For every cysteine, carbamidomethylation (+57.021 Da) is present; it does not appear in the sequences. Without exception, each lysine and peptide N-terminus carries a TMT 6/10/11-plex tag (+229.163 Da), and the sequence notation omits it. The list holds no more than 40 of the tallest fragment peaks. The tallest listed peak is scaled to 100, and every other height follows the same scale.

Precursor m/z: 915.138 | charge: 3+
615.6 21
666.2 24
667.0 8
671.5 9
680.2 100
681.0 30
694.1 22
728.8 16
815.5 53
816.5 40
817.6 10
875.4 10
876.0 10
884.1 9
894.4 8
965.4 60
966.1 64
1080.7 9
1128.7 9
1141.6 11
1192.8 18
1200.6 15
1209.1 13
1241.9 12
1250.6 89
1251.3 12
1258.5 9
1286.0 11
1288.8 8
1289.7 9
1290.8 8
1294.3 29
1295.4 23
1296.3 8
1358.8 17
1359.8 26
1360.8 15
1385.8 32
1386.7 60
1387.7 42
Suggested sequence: VQENDGKEPPPVVNYEEDAR
Posterior probability: 90%
Theoretical neutral mass: 2742.3866 Da | Protein: Tyrosine-protein kinase Fer (FER, P16591) | Protein positions: 388-407 | Residues whose order the peaks leave open: V1-D5, G6-K7, P10-V12, V13-R20
Interpreted peaks: 1288.8: y11; 1385.8: y12 +P; 965.4: y15(2+) +GKE; 815.5: b5; 615.6: b7(2+) +GK; 1358.8: b8 +E; 680.2: b8(2+); 728.8: b9(2+) +P; 875.4: b12(2+) +PPV

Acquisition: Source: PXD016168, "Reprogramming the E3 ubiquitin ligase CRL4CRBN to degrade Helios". Species: Homo sapiens. Sample details: run type: fraction series; strain: Jurkat; material: cells; health: T-cell acute lymphoblastic leukemia cell line; time: 4 hours; tmt channels: vehicle (DMSO) x3, ALV1 1 µM, ALV2 1 µM; fraction: 16. Protein digestion was performed with trypsin. Instrument: Orbitrap Fusion Lumos, CID. Expect fragment mass errors of up to 0.5 m/z.